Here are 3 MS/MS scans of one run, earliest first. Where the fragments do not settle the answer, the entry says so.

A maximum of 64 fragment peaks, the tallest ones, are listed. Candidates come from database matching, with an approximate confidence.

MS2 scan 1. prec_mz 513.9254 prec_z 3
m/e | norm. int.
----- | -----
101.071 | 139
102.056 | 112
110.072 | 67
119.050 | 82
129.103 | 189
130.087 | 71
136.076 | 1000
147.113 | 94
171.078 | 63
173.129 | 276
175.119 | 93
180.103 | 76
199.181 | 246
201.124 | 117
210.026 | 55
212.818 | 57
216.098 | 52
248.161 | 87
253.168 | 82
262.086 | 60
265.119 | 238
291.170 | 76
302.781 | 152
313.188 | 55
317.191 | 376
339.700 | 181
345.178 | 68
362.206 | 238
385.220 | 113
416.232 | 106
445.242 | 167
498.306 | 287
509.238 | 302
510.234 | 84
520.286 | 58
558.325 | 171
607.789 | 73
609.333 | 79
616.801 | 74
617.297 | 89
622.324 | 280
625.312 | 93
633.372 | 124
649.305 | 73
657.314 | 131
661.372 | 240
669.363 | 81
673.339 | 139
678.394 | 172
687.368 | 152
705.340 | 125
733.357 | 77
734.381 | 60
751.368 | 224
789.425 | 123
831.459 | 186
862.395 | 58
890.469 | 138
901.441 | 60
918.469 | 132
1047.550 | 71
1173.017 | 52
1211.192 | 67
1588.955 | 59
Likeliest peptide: YESLTDPSKLDSGK 45%
Precursor neutral mass: 1538.754 Da
Fragment annotation:
136.08 imm Y
265.12 a(2)
129.10 y(1)-18
831.46 y(8)
102.06 imm E
416.23 y(8)^2+
147.11 y(1)
625.31 b(11)^2+
617.30 b(11)-17^2+ isotope
291.17 y(3)
616.80 b(11)-17^2+
1047.55 y(10)
130.09 y(1)-17
313.19 internal-PSK

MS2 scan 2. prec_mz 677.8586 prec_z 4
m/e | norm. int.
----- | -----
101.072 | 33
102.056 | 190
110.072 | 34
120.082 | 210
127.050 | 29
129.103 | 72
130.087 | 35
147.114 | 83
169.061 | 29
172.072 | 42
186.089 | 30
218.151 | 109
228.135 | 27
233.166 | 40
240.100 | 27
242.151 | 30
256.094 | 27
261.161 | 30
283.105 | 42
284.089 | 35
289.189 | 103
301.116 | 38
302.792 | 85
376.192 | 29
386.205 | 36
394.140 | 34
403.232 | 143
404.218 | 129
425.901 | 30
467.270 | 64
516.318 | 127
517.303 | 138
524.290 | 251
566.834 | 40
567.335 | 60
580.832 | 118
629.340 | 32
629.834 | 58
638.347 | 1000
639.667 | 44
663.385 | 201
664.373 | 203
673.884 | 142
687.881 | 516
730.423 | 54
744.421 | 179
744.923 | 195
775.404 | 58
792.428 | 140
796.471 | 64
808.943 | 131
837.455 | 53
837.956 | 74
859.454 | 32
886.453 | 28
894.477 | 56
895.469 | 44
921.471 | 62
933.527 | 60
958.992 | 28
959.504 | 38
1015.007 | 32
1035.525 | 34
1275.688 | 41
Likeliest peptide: no peptide assigned
Precursor neutral mass: 2707.405 Da

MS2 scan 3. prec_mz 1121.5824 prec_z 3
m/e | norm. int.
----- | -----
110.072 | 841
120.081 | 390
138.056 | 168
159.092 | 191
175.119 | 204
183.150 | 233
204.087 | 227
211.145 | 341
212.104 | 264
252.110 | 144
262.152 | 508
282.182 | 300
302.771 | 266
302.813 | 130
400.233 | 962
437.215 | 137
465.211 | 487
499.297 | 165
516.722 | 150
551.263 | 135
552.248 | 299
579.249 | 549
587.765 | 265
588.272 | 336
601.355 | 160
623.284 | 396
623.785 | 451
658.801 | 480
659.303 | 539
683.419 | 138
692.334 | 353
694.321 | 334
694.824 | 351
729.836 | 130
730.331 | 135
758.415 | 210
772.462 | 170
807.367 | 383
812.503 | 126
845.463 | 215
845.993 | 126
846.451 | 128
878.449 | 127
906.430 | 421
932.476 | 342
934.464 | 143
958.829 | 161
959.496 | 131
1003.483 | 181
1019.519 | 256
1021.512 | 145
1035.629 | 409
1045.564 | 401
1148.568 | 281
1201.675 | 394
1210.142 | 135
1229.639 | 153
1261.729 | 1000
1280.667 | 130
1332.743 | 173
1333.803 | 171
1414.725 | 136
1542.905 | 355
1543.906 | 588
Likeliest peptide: TNSIC(cam)DGAAAAAAAAAAASGFPLAPEPAALLAVPGAR 90%
Calculated mass: 3361.7089 Da
Intensity explained: 27%
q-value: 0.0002
Precursor neutral mass: 3361.725 Da
Residues the ladder does not order: T1-A10, A11-F21, P22-L23, P25-E26, P27-L30, L31-A32, P34-A36
Fragment annotation:
1261.73 y(13)
400.23 y(4)
1543.91 y(16) isotope
1035.63 y(11)
1201.68 y(27)^2+
120.08 imm F
1542.91 y(16)
282.18 internal-PLA
175.12 y(1)
1332.74 y(14)
499.30 y(5)
683.42 y(7)

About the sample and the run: Species in the dataset: Mus musculus and Rattus norvegicus. The proteins were cleaved with trypsin. The data were collected using HCD fragmentation.